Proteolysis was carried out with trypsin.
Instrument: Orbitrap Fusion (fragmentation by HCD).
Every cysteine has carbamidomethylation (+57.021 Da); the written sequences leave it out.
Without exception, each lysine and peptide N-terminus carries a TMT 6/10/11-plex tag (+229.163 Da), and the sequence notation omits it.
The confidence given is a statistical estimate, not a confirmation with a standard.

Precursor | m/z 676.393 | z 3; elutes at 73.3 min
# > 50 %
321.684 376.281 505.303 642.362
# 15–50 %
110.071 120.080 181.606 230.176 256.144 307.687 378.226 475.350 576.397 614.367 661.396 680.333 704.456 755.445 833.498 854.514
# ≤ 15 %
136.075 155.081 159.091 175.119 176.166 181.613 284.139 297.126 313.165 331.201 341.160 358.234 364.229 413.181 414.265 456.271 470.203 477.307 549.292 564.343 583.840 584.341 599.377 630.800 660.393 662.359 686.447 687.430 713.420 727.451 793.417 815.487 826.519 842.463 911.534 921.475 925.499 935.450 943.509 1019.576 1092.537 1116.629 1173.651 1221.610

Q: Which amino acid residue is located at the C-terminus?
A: That is lysine (K).

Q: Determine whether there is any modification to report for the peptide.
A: Nope.

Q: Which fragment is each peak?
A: 376.28 = y1+ | 475.35 = y2+ | 576.40 = y3+ | 704.46 = y4+ | 833.50 = y5+ | 1019.58 = y6+ | 1116.63 = y7+ | 1173.65 = y8+ | 358.23 = b2+ | 505.30 = b3+ | 642.36 = b4+ | 321.68 = b4++ | 755.45 = b5+ | 378.23 = b5++ | 854.51 = b6+ | 911.53 = b7+ | 456.27 = b7++ | 662.36 = b10++ | 686.45 = y4-H2O+ | 687.43 = y4-NH3+ | 815.49 = y5-H2O+ | 477.31 = a3+ | 614.37 = a4+ | 727.45 = a5+ | 826.52 = a6+ | 155.08 = int. GP | 256.14 = int. PW-CO | 284.14 = int. PW | 341.16 = int. GPW | 413.18 = int. PWE | 470.20 = int. GPWE | 110.07 = imm. H | 120.08 = imm. F | 159.09 = imm. W

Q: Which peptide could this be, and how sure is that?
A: AGFHLVGPWEQTVK (confidence 0.99)

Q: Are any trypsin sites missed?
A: Count: 0.

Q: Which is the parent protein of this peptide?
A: DNA gyrase inhibitor (sbmC, P33012), residues 14 to 27.